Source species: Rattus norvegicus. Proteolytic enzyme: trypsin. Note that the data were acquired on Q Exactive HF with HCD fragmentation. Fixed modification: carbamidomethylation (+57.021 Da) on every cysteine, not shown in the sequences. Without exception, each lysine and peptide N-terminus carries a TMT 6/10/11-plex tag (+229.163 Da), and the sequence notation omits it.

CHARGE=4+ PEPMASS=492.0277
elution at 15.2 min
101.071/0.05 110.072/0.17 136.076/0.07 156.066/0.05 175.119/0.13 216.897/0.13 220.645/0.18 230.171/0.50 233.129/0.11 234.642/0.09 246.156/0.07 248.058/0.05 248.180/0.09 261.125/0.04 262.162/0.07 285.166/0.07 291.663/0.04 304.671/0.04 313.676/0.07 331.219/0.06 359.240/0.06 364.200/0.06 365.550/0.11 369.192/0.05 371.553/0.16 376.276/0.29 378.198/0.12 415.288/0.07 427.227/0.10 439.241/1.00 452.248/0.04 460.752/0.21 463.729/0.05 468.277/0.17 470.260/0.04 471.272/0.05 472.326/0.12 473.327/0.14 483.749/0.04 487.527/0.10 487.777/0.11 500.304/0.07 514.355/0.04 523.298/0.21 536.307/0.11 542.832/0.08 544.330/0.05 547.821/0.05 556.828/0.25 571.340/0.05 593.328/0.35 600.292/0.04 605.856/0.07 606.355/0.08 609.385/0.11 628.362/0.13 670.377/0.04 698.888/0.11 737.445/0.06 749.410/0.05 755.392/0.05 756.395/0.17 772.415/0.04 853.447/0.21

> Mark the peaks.
230.171 is intact tag, 593.328 is y(3)+, 376.276 is y(1)+, 556.828 is b(6)++, 853.447 is y(5)+, 110.072 is imm(H), 468.277 is b(2)+, 756.395 is y(4)+, 371.553 is b(6)+++, 378.198 is b(5)++, 698.888 is y(8)++, 536.307 is y(2)+, 233.129 is int. PY-CO, 487.777 is p-H2O++++ 13C, 427.227 is y(5)++, 487.527 is p-H2O++++, 234.642 is b(2)++, 606.355 is y(6)++ 13C, 285.166 is b(3)++, 136.076 is imm(Y), 605.856 is y(6)++, 313.676 is b(4)++, 331.219 is b(1)+, 369.192 is b(5)-H2O++, 755.392 is b(5)+, 547.821 is b(6)-H2O++, 749.410 is y(9)++, 544.330 is int. GEK, 304.671 is b(4)-H2O++, 670.377 is y(7)++, 261.125 is int. PY

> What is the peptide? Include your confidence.
THTGEKPYGCK
Estimated confidence: near certain, 99%
Other possibilities: nothing close
Another precursor seems to contribute: AAQAGPTQPGPPR/3 at m/z 492.94, with 175.119 is y(1)+, 500.304 is b(3)+, 523.298 is y(5)+, 571.340 is b(4)+, 628.362 is b(5)+